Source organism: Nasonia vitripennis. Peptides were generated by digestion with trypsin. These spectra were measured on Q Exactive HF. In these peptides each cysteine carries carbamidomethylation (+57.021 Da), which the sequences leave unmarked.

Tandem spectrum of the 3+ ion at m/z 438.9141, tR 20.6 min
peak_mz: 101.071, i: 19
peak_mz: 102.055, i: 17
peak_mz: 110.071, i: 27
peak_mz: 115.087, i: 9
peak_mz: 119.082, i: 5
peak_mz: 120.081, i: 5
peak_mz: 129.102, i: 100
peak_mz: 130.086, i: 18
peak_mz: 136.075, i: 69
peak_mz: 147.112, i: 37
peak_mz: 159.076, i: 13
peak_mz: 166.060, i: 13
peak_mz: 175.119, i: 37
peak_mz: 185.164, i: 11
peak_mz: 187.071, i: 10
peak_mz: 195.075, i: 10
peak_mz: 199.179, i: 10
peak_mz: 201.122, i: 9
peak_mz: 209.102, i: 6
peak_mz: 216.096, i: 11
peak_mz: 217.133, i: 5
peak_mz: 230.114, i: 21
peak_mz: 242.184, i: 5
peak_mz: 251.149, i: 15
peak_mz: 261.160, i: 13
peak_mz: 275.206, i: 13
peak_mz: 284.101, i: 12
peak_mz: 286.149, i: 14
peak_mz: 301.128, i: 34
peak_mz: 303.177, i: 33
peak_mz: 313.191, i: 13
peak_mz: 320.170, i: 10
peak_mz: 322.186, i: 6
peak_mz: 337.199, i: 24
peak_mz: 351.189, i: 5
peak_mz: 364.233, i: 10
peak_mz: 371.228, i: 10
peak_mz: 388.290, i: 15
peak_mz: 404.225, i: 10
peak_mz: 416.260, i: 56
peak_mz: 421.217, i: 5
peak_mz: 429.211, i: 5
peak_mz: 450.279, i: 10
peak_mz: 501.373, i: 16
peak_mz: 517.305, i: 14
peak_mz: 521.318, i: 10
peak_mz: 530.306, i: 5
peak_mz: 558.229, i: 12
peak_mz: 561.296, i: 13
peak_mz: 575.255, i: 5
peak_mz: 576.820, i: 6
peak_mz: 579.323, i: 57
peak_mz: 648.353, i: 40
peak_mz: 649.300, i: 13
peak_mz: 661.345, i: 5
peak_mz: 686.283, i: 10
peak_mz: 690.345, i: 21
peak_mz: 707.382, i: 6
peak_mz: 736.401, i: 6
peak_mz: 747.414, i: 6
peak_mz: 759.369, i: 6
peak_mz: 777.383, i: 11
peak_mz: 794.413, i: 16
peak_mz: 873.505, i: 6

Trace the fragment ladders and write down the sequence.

A neutral mass of 1313.720 Da follows from the precursor at m/z 438.9141 with charge 3+.

Reading from the C-terminal end, the y series starts at water plus a proton (19.018):
y1 175.119: +156.101 = R
y2 303.177: +128.058 = Q
y3 416.260: +113.083 = L/I
y4 579.323: +163.063 = Y
y5 707.382: +128.059 = Q
y6 794.413: +87.031 = S
Taking the last y ion from MH+ leaves 520.31 = an unread stretch

b ladder from the N-terminus, baseline proton = 1.007:
b(n) 337.199: +336.192 = an unread stretch
b(n) 450.279: +113.080 = L/I
b(n) 521.318: +71.039 = A
b(n) 736.401: +215.083 = a mass that would fit N + T, or Q + S

From these steps alone: [gap 336.192]LASQYLQR. Leu and Ile weigh the same, so both are written L.

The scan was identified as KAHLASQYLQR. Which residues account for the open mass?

Gap 336.192 -> KAH (336.191)
The whole peptide comes to 1313.720 Da, against 1313.720 measured.

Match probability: 99%
Labelled peaks: {"y1": 175.119, "y2": 303.177, "y3": 416.260, "y4": 579.323, "y5": 707.382, "y6": 794.413, "b3": 337.199, "b4": 450.279, "b5": 521.318, "b5 2+": 261.160, "b7": 736.401, "y2-NH3": 286.149, "y6-NH3": 777.383, "b3-NH3": 320.170, "b4-NH3 2+": 217.133, "internal AHL": 322.186, "immonium Q": 101.071, "immonium H": 110.071, "immonium Y": 136.075}